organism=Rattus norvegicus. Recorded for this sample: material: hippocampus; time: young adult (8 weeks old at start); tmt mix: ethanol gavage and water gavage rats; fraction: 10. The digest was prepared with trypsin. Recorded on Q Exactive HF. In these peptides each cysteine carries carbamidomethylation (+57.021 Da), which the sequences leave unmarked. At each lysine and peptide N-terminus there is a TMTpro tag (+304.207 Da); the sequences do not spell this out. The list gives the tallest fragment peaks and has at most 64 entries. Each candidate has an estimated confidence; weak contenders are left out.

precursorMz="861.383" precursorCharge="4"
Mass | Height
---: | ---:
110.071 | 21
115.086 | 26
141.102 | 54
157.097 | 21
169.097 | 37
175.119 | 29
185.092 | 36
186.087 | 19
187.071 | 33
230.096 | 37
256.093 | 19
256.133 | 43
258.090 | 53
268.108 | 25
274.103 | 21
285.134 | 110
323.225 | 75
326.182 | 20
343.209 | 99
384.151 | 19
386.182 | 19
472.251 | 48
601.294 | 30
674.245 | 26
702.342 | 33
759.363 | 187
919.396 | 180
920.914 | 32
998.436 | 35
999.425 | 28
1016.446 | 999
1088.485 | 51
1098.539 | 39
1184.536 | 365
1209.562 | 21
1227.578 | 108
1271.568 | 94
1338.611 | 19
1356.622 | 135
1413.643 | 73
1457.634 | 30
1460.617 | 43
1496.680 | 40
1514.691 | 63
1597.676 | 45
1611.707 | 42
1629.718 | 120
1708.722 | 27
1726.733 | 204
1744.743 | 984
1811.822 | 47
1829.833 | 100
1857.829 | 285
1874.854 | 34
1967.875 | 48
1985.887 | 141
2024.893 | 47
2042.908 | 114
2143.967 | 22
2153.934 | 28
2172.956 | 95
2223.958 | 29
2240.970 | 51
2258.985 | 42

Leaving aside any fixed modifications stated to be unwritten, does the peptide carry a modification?
No, nothing to report.

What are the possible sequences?
FHTTCFEEGTDDIQGESPAPCGTEEPAR
Match confidence: very strong, 99%

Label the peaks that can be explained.
y9+ (1016.446), b12+ (1744.743), y11+ (1184.536), b13+ (1857.829), b12-H2O+ (1726.733), y7+ (759.363), y8+ (919.396), b14+ (1985.887), b8+ (1356.622), b11+ (1629.718), b15+ (2042.908), b7+ (1227.578), a13+ (1829.833), y3+ (343.209), y12+ (1271.568), b9+ (1413.643), b10+ (1514.691), internal PA-CO (141.102), internal PC (258.090), b17-H2O+ (2240.970), y4+ (472.251), b14-H2O+ (1967.875), b15-H2O+ (2024.893), b11-H2O+ (1611.707), b17+ (2258.985), b10-H2O+ (1496.680), b6+ (1098.539), internal PA (169.097), internal PC-CO (230.096), internal SP (185.092), y9-H2O+ (998.436), y6+ (702.342), internal EG (187.071), y5+ (601.294), y14+ (1457.634), y1+ (175.119), b16-H2O+ (2153.934), y9-NH3+ (999.425), internal PCGTEE (674.245), internal GTD (274.103), immonium H (110.071), b7-H2O+ (1209.562), internal SP-CO (157.097), y3-NH3+ (326.182), b8-H2O+ (1338.611), internal QG (186.087), internal GTD-H2O (256.093)

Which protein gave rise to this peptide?
Voltage-dependent P/Q-type calcium channel subunit alpha-1A (Cacna1a, P54282), residues 254 to 281.